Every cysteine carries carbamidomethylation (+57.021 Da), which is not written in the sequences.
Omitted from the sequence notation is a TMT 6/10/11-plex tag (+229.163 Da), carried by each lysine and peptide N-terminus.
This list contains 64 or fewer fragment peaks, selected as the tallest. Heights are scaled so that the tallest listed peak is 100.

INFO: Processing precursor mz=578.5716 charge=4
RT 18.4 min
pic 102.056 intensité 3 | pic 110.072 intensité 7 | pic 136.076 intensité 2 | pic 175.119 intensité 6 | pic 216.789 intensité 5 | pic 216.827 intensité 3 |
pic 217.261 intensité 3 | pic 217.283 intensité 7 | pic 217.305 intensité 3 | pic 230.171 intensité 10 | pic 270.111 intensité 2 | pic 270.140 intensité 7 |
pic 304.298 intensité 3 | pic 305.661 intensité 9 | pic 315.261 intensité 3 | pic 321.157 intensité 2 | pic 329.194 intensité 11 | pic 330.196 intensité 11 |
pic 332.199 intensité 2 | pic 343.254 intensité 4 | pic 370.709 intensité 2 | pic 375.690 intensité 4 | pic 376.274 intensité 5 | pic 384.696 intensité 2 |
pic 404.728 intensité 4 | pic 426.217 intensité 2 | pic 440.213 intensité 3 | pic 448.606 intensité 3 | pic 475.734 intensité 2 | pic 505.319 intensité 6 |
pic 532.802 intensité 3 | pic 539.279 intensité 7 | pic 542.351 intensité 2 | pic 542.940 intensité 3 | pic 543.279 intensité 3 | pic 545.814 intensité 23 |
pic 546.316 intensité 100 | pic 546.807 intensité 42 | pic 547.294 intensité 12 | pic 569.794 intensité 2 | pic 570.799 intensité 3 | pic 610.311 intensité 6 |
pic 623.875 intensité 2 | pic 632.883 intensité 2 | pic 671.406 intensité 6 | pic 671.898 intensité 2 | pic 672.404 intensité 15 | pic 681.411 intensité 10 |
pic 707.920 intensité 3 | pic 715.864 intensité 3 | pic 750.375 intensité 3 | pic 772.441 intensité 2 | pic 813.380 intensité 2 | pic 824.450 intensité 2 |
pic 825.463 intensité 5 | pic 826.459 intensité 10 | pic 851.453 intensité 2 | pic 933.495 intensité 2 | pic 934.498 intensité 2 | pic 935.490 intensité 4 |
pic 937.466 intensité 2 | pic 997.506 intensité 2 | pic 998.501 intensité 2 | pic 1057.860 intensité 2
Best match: HGDAASEAPSKDT(-h2o)VEK
Est. probability: 30%
Close rivals: HGDAASEAPSKD(-h2o)TVEK (prob. 20%); HGDAASE(-h2o)APSKDTVEK (prob. 20%); HGDAASEAPS(-h2o)KDTVEK (prob. 10%)
The peaks do not settle the modification site.
Annotation (top candidate):
102.056	imm E
110.072	imm H
230.171	whole tag
270.140	b3^2+
305.661	b4^2+
375.690	b6-18^2+
376.274	y1
384.696	b6^2+
440.213	b7-18^2+
448.606	y8^3+
475.734	b8-18^2+
505.319	y2
539.279	b3
542.351	int. PSK
610.311	b4
623.875	y7^2+
672.404	y8^2+
707.920	y9^2+
750.375	b6-18
772.441	y10^2+

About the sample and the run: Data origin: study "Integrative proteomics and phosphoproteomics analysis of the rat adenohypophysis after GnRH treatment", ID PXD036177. organism=Rattus norvegicus. Sample conditions: material: adenohypophysis; multiplexed conditions: negative control and GnRH (gonadorelin) treated. Enzymatic digestion was performed using trypsin. Fragmentation by HCD; spectra measured on Q Exactive HF.